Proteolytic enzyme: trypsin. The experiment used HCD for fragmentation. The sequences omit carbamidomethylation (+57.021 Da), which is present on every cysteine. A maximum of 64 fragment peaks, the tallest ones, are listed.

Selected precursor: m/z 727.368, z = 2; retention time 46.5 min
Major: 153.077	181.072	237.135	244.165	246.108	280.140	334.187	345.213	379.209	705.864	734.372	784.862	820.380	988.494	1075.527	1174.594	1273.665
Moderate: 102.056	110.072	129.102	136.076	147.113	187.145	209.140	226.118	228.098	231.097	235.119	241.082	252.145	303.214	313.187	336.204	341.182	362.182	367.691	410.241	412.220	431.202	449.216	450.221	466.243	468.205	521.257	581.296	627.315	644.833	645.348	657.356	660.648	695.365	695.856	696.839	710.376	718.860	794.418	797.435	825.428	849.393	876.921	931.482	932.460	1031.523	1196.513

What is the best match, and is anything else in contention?
(+43.01)-HVVSPEQIATSDK
Est. probability: 99%

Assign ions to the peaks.
y1 +K 147.11, y4 +TSD 450.22, y5 +A 521.26, y9 988.49, y10 +S 1075.53, y11 +V 1174.59, y12 +V 1273.67, b1 +(+43.01)-H 181.07, b2 +V 280.14, b3 +V 379.21, b4 +S 466.24, y1-18 129.10, a1 153.08, a2 252.15, prec-17^2 718.86, QIA internal 313.19, immonium E 102.06, immonium H 110.07